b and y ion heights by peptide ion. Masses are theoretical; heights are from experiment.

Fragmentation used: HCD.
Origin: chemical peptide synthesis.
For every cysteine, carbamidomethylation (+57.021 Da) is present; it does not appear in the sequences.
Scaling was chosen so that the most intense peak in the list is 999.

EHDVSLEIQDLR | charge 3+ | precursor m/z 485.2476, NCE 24
175.119	70	y1
266.148	90	y4(2+)
267.109	40	b2
288.203	360	y2
322.690	240	y5(2+)
341.164	20	b6(2+)
382.136	40	b3
403.230	390	y3
405.685	70	b7(2+)
462.227	20	b8(2+)
481.204	110	b4
531.289	999	y4
568.236	260	b5
644.373	529	y5
681.320	250	b6
773.415	160	y6
810.363	679	b7
923.447	50	b8

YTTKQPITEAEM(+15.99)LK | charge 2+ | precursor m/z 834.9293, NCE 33
147.113	60	y1
260.197	60	y2
265.118	80	b2
366.166	20	b3
407.232	100	y3
494.261	130	b4
524.273	20	y9(2+)
531.777	10	b9(2+)
536.275	50	y4
567.295	30	b10(2+)
588.302	20	y10(2+)
607.312	100	y5
622.320	629	b5
631.817	20	b11(2+)
652.350	80	y11(2+)
702.874	50	y12(2+)
705.334	20	b12(2+)
719.372	20	b6
736.355	50	y6
753.398	30	y13(2+)
832.456	30	b7
837.402	140	y7
933.504	10	b8
950.486	40	y8
1047.539	999	y9
1062.547	20	b9
1133.584	20	b10
1175.598	130	y10
1262.626	20	b11
1303.693	30	y11
1404.740	30	y12

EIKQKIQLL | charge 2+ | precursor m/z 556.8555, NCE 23
132.102	72	y1
243.134	196	b2
245.186	433	y2
371.229	62	b3
373.245	175	y3
434.766	144	b7(2+)
435.792	999	y7(2+)
486.329	72	y4
491.308	669	b8(2+)
492.334	937	y8(2+)
499.287	93	b4
614.424	237	y5
627.382	82	b5
740.466	185	b6
742.482	391	y6
868.525	206	b7
870.577	391	y7
981.609	21	b8

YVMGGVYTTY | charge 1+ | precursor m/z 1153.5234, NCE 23
263.139	30	b2
283.129	60	y2
384.177	50	y3
394.180	30	b3
451.201	20	b4
508.222	380	b5
547.240	210	y4
607.291	999	b6
646.308	70	y5
703.330	60	y6
760.351	210	y7
770.354	759	b7
871.402	599	b8
891.392	470	y8
972.450	440	b9
990.460	20	y9

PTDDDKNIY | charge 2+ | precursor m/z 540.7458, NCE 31
182.081	879	y1
199.108	829	b2
295.165	370	y2
314.135	210	b3
336.645	100	b6(2+)
384.182	20	y6(2+)
393.667	609	b7(2+)
409.208	40	y3
429.162	360	b4
441.696	480	y7(2+)
450.209	639	b8(2+)
537.303	130	y4
544.189	519	b5
652.330	120	y5
672.284	999	b6
767.357	120	y6
786.326	559	b7
882.384	330	y7
899.411	210	b8
983.432	430	y8

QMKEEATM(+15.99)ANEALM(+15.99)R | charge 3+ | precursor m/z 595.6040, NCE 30
175.119	250	y1
260.106	60	b2
322.154	320	y2
375.184	50	y6(2+)
409.689	100	b7(2+)
435.238	490	y3
483.207	140	b8(2+)
484.220	110	y8(2+)
506.276	999	y4
518.726	40	b9(2+)
534.744	170	y9(2+)
635.318	779	y5
646.286	50	b5
699.305	150	y12(2+)
717.324	190	b6
732.329	220	b13(2+)
749.361	939	y6
763.353	100	y13(2+)
818.371	180	b7
820.398	889	y7
967.434	150	y8
1036.444	50	b9

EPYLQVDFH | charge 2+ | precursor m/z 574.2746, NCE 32
156.077	999	y1
227.103	50	b2
303.145	649	y2
418.172	460	y3
509.753	110	y8(2+)
517.241	559	y4
645.299	320	y5
758.383	360	y6
921.446	260	y7

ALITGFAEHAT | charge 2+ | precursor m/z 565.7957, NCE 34
120.066	30	y1
185.128	999	b2
191.103	20	y2
298.213	150	b3
328.162	569	y3
399.260	90	b4
417.193	20	y8(2+)
457.204	150	y4
528.241	170	y5
675.310	90	y6
732.331	370	y7
833.379	579	y8
946.463	170	y9

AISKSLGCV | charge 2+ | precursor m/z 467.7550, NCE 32
118.086	160	y1
185.128	210	b2
272.160	20	b3
278.117	110	y2
335.138	80	y3
400.255	20	b4
448.222	40	y4
535.254	60	y5
600.372	20	b6
657.393	60	b7
663.349	70	y6
750.381	999	y7
817.424	50	b8
863.466	20	y8

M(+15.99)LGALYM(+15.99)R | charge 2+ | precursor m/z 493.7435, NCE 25
175.119	30	y1
261.127	390	b2
318.148	110	b3
322.154	50	y2
389.185	110	b4
420.226	20	y7(2+)
485.218	270	y3
502.269	30	b5
598.302	210	y4
669.339	160	y5
726.360	999	y6
839.444	100	y7

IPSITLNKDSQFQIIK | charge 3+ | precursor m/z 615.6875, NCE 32
147.113	712	y1
187.144	187	y3(2+)
211.144	387	b2
260.197	612	y2
298.176	312	b3
373.281	212	y3
432.253	50	y7(2+)
501.340	75	y4
512.308	100	b5
553.814	100	y9(2+)
599.327	50	b11(2+)
610.835	212	y10(2+)
648.408	212	y5
667.377	275	y11(2+)
672.862	62	b12(2+)
717.901	825	y12(2+)
736.891	150	b13(2+)
774.443	462	y13(2+)
776.466	75	y6
793.433	37	b14(2+)
817.959	999	y14(2+)
863.499	262	y7
866.486	637	y15(2+)
978.525	375	y8
1106.620	87	y9
1220.663	162	y10
1333.747	37	y11
1434.795	62	y12
1472.774	62	b13

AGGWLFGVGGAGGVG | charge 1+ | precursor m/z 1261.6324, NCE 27
360.188	30	y5
372.167	130	b4
417.209	50	y6
474.231	300	y7
485.251	310	b5
573.299	220	y8
630.321	789	y9
632.319	300	b6
689.341	360	b7
777.389	729	y10
788.409	999	b8
845.430	300	b9
890.473	180	y11
902.452	210	b10
973.489	470	b11
1030.510	180	b12
1076.552	40	y12
1087.532	240	b13
1133.574	40	y13
1186.600	509	b14

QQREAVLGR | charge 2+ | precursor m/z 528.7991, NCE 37
175.119	999	y1
232.140	440	y2
257.124	70	b2
307.156	110	b5(2+)
345.224	619	y3
356.690	70	b6(2+)
400.741	170	y7(2+)
413.226	120	b3
444.293	480	y4
464.770	180	y8(2+)
515.330	709	y5
542.268	90	b4
613.305	280	b5
644.373	769	y6
712.374	549	b6
825.458	280	b7
882.479	400	b8